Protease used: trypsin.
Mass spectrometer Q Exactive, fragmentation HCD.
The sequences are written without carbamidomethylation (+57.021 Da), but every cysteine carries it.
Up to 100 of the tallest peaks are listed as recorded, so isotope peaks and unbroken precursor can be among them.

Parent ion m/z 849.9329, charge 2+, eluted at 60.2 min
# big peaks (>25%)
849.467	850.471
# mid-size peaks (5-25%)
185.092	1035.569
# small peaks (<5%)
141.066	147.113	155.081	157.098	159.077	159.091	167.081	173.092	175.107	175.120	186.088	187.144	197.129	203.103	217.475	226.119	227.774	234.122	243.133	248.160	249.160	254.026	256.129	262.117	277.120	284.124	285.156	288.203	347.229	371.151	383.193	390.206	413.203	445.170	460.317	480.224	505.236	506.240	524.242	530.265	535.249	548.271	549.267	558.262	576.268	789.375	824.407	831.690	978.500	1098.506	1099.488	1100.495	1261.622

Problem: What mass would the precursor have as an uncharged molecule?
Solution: 1697.851 Da, found by subtracting 1.00728 from the m/z and multiplying the difference by 2.

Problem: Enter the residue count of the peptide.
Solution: Length: 15 residues.

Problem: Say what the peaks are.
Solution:
m/z 147.113: y1
m/z 248.160: y2
m/z 347.229: y3
m/z 460.317: y4
m/z 1035.569: y9
m/z 203.103: b2
m/z 535.249: b5
m/z 185.092: b2-H2O
m/z 256.129: b3-H2O
m/z 371.151: b4-NH3
m/z 175.107: a2
m/z 413.203: int(PSLD)
m/z 576.268: int(PSLDY)

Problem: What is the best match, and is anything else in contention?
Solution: TTANFEPSLDYIVTK (prob. 99%)

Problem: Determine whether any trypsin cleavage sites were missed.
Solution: No, none.

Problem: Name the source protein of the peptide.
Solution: Carbamoyl phosphate synthase arginine-specific large chain, mitochondrial (MMYC01_200506, A0A175WGX2), residues 425 to 439.

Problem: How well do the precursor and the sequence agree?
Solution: Error 0.0 ppm vs. calculated m/z 849.9329.

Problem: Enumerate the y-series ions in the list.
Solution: y1, y2, y3, y4 and y9.